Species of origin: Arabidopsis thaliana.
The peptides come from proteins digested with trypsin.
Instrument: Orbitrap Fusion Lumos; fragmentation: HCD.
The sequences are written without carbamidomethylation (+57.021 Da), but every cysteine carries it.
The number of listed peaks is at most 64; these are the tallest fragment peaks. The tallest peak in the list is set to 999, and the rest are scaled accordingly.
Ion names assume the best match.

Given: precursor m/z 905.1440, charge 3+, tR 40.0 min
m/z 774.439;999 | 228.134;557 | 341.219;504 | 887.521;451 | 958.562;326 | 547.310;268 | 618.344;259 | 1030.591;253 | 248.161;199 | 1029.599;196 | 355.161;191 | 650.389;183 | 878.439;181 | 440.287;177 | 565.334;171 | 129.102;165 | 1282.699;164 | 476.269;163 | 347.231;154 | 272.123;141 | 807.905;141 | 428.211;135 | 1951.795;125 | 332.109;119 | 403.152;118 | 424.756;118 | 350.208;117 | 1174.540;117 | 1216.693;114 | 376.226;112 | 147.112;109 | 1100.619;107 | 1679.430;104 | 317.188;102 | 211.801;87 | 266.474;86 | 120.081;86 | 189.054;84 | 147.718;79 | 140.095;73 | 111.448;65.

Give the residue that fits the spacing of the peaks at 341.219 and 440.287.
Subtraction gives 99.068, which matches the residue mass of valine (V) (99.068).

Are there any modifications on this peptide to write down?
No modifications to list.

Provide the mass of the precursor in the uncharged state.
2712.410 Da, found by subtracting 1.00728 from the m/z and multiplying the difference by 3.

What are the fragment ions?
  147.112 y1
  248.161 y2
  347.231 y3
  476.269 y4
  547.310 y5
  618.344 y6
  774.439 y8
  887.521 y9
  958.562 y10
  1029.599 y11
  1100.619 y12
  228.134 b2
  341.219 b3
  440.287 b4
  1282.699 b12
  878.439 b17^2
  129.102 y1-H2O
  350.208 y7-H2O^2
  272.123 internal AAE
  332.109 internal SED
  355.161 internal PQE

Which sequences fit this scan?
- INLVKPQESTTASEDAAALGVAAEVTK, probability 0.99

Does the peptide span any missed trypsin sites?
None.